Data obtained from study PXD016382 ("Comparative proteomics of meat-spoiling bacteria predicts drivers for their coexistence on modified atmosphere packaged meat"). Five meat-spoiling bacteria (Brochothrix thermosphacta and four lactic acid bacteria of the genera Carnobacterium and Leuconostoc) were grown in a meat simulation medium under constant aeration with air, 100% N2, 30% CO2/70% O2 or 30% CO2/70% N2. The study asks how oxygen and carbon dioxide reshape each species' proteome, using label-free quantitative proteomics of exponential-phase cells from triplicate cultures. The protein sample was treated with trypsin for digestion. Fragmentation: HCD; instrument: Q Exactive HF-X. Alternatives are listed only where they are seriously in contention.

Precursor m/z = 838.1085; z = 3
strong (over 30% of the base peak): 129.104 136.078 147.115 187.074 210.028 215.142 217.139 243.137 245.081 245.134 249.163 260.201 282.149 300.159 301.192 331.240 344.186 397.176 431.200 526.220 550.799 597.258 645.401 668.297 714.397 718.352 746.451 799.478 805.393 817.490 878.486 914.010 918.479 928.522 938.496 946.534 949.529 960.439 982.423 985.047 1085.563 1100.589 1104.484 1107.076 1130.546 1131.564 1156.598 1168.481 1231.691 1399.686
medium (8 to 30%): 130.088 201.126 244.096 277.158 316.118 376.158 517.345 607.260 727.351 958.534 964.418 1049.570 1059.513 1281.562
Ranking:
1) EGLDEAAANE[Dehydrated]LKETLEATGASVALK | low, 45%
2) EGLDEAAANELKET[Dehydrated]LEATGASVALK | very low, 25%
3) EGLDEAAANELKE[Dehydrated]TLEATGASVALK | very low, 15%
The peaks do not settle the modification site.
From protein: Large ribosomal subunit protein bL12 (rplL, A0A9Q3SVM8); Protein positions: 97-121; Species: Leuconostoc gasicomitatum
Peak annotations for the first candidate: 147.115 -> y1, 260.201 -> y2, 331.240 -> y3, 517.345 -> y5, 645.401 -> y7, 746.451 -> y8, 817.490 -> y9, 946.534 -> y10, 878.486 -> y17++, 914.010 -> y18++, 949.529 -> y19++, 985.047 -> y20++, 1049.570 -> y21++, 1107.076 -> y22++, 187.074 -> b2, 300.159 -> b3, 982.423 -> b10, 727.351 -> b14++, 129.104 -> y1-H2O, 130.088 -> y1-NH3, 799.478 -> y9-H2O, 928.522 -> y10-H2O, 282.149 -> b3-H2O, 397.176 -> b4-H2O, 526.220 -> b5-H2O, 597.258 -> b6-H2O, 668.297 -> b7-H2O, 964.418 -> b10-H2O, 718.352 -> b14-H2O++, 215.142 -> int TL, 243.137 -> int LE, 245.081 -> int DE, 316.118 -> int DEA, 344.186 -> int ETL